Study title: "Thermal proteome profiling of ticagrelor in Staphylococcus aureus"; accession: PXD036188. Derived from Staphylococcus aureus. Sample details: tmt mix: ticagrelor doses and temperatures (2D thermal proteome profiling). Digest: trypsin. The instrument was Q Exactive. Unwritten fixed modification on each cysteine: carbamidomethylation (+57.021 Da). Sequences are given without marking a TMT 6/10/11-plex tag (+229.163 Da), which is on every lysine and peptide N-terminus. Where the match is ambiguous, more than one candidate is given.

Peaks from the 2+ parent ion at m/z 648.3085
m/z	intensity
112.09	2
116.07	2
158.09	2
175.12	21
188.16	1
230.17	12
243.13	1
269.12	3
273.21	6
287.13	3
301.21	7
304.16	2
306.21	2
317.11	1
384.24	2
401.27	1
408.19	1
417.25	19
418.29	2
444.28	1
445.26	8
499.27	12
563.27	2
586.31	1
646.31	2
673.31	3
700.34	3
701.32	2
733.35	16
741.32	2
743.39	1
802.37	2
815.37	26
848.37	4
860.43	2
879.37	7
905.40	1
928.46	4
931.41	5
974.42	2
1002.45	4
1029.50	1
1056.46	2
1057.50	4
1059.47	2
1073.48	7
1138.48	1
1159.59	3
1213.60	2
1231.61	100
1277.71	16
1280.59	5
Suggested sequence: AM[Oxidation]DSNDIER
Confidence in the match: 70%
Other candidates: AM[Oxidation]DSNDLER (prob. 25%)
The I/L forms fit the peaks equally well.
Precursor neutral mass: 1294.602 Da
Marked peaks (first sequence):
ion	m/z
y1	175.12
y2	304.16
y3	417.25
y5	646.31
y6	733.35
y7	848.37
b1	301.21
b3	563.27
b6	879.37
y1-NH3	158.09
y2-NH3	287.13
y8-CH4SO	931.41
b2-CH4SO	384.24
b3-CH4SO	499.27
b4-CH4SO	586.31
b5-CH4SO	700.34
b6-CH4SO	815.37
b7-CH4SO	928.46
b8-CH4SO	1057.50
a1	273.21
DSN internal	317.11
Imm-R-NH3	112.09
intact tag	230.17